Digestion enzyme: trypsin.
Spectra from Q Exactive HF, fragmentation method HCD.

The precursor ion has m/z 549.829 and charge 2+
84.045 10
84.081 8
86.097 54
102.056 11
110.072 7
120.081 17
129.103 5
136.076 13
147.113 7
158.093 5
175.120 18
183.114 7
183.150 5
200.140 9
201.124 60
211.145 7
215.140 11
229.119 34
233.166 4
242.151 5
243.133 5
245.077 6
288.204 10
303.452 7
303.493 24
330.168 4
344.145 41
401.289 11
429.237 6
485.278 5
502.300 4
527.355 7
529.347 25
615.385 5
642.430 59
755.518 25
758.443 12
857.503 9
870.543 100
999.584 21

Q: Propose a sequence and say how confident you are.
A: VEDILQIIR
Match probability: 99%

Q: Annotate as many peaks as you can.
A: {"y1": 175.120, "y2": 288.204, "y3": 401.289, "y4": 529.347, "y5": 642.430, "y6": 755.518, "y7": 870.543, "y8": 999.584, "b2": 229.119, "b3": 344.145, "y1-NH3": 158.093, "a2": 201.124, "internal LQ": 242.151, "internal ED": 245.077, "imm(E-H2O)": 84.045, "imm(L/I)": 86.097, "imm(E)": 102.056}

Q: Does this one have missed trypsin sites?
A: Missed sites: 0.